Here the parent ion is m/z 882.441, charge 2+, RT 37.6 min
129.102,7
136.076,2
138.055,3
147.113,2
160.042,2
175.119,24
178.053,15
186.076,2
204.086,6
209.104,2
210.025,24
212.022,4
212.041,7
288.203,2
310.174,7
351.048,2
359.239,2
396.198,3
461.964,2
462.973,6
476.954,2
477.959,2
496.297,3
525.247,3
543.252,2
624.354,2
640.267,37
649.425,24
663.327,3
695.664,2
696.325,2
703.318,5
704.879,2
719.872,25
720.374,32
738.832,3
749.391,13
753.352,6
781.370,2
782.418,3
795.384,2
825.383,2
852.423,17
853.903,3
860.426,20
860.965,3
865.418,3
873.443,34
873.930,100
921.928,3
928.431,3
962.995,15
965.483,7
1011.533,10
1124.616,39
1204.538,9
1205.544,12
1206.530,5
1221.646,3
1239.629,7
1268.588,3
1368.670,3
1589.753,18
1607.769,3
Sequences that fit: {"(pyro)-QQREDITQSAQHALR": 0.99}
Chemical formula: C72H118N26O26 | Matched intensity: 50% | Protein: Interleukin enhancer-binding factor 3 (ILF3, Q12906) | Residues: 309-323 | Stretches of unproven order: Q1-R3, T7-Q8, S9-A10
Matched peaks: 873.930 = parent-NH3²⁺ | 1124.616 = y10 | 640.267 = b5 | 873.443 = parent-H2O²⁺ | 175.119 = y1 | 1589.753 = b14 | 1011.533 = y9 | 1239.629 = y11 | 753.352 = b6 | 703.318 = b12²⁺ | 1268.588 = b11 | 782.418 = y7 | 396.198 = b3 | 1368.670 = y12 | 525.247 = b4 | 738.832 = b13²⁺ | 496.297 = y4 | 1221.646 = y11-H2O | 795.384 = b14²⁺ | 359.239 = y3 | 288.203 = y2 | 624.354 = y5 | 209.104 = int(HA)

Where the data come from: This sample is of Homo sapiens origin. Enzyme: trypsin. Instrument: Q Exactive; fragmentation: HCD.